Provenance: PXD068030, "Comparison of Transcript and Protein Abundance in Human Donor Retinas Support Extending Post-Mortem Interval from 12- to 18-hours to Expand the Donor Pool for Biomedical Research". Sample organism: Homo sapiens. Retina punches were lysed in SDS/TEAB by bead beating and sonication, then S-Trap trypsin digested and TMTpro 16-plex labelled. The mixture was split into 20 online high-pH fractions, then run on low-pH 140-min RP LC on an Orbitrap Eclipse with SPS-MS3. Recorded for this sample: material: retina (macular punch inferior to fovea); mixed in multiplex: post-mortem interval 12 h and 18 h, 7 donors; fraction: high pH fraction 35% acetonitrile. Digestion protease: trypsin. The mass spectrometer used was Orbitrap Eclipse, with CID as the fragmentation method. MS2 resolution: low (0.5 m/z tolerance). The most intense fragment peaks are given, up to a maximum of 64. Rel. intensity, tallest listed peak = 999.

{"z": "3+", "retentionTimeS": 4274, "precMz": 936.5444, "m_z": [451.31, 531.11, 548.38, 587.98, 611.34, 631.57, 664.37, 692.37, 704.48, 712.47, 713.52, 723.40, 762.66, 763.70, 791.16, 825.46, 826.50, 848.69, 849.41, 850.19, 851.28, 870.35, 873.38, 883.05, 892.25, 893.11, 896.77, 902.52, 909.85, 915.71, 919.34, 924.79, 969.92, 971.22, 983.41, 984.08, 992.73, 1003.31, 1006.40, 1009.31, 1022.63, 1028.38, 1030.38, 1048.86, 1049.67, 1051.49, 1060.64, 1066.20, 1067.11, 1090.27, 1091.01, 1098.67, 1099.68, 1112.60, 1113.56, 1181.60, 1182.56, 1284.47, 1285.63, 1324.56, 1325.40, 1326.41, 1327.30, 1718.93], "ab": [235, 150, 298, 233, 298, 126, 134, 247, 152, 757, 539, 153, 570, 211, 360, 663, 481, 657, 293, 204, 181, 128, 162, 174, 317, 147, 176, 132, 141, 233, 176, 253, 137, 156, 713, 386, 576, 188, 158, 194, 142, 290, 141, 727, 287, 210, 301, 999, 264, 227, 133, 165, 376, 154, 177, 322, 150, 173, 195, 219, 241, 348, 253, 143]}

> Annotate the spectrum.
y1 = 451.31 | y2 = 611.34 | y3 = 712.47 | y4 = 825.46 | y5 = 924.79 | y7 = 1112.60 | y10++ = 692.37 | b5++ = 587.98 | b6++ = 631.57 | b8++ = 762.66 | b9++ = 791.16 | b10++ = 848.69 | b11++ = 892.25 | b14++ = 1048.86 | b11-H2O++ = 883.05 | b15-H2O++ = 1090.27

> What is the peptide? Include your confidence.
(+304.21)-NK(+304.21)PLISYVGDSTVLTC(+57.02)K(+304.21)
Confidence: 0.99

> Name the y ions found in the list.
y1, y2, y3, y4, y5, y7 and y10.